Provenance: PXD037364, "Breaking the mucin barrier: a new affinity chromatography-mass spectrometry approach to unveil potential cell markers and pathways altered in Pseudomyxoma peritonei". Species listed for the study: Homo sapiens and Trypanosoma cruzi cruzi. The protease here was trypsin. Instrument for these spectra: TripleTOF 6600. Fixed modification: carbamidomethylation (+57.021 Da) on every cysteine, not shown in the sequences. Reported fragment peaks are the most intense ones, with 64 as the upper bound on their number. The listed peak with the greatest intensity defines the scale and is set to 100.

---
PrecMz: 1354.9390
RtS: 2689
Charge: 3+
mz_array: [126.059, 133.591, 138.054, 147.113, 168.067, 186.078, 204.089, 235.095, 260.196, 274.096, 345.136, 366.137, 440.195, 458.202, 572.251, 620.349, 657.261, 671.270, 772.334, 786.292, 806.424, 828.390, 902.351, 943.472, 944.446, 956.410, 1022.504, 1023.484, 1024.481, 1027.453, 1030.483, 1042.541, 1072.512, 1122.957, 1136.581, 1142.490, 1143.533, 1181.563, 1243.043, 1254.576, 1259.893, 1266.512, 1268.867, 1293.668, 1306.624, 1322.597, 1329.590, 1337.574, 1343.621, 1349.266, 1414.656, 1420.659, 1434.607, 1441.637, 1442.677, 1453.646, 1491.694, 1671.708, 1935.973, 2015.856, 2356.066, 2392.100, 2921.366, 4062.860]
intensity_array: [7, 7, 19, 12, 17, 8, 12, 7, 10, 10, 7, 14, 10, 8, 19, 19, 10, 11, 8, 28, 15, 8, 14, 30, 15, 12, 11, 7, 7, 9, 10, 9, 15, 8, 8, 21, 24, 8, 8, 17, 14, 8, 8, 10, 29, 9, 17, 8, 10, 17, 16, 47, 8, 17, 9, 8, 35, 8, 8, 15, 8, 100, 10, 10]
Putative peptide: AQSSCHDKLDWLDDPCSLNIESANYAEHWCSLLK
P(correct): 0.99
Mods: only the fixed ones | Elemental formula: C174H260N48O59S3 | Cleavages seen: 17 of 33 | Protein: Mucin-2 (MUC2, Q02817) | Precursor neutral mass: 4061.795 Da | Order not shown by the fragments: A1-D7, K8-L9, W11-L12, P15-S17, L18-I20, Y25-A26, C30-L32
Fragment ions: y20+ = 2392.100 | y11+ = 1420.659 | y12+ = 1491.694 | y7+ = 943.472 | y10+ = 1306.624 | b7+ = 786.292 | b10+ = 1142.490 | int(PCSLN) = 572.251 | y5+ = 620.349 | b12+ = 1441.637 | precursor-NH3+++ = 1349.266 | y6+ = 806.424 | y8+ = 1072.512 | b17+ = 2015.856 | y1+ = 147.113 | y24+ = 2921.366 | y2+ = 260.196 | b9+ = 1027.453 | b21++ = 1243.043 | b14+ = 1671.708 | b20+ = 2356.066 | y17++ = 1024.481